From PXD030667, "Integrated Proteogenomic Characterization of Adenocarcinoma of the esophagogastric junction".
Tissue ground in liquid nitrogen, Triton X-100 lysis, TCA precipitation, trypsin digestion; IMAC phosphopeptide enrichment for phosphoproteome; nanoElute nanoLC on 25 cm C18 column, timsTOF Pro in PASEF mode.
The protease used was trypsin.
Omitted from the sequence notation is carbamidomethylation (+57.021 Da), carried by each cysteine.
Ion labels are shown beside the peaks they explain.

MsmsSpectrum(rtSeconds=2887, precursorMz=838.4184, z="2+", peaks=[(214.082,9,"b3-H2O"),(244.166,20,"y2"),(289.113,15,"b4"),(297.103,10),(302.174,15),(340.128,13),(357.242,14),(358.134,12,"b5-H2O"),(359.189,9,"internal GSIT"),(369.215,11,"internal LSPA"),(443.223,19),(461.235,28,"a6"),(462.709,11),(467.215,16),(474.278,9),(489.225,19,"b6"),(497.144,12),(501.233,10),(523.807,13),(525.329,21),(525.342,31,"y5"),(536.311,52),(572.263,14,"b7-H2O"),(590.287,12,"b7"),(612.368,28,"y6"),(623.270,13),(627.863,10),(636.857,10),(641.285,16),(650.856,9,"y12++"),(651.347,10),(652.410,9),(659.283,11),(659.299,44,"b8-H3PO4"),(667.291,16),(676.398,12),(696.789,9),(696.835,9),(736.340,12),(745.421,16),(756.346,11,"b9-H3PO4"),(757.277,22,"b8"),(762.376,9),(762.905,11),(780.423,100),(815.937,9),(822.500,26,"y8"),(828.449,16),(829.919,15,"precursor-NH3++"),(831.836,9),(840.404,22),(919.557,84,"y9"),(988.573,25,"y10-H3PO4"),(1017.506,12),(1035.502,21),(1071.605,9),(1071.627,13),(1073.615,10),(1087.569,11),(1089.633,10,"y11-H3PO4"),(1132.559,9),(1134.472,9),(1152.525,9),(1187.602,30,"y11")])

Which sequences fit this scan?
SSGGSITS[Phospho]PPLSPALPK, 0.90; SSGGSIT[Phospho]SPPLSPALPK, 0.10

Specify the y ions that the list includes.
y2, y5, y6, y8, y9, y11 and y12.

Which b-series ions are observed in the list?
b4, b6, b7 and b8.

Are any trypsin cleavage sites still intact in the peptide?
No missed cleavages.

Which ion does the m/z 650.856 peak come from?
m/z 650.856, ion y12++, the last 12 residues (ITSPPLSPALPK), charge 2+.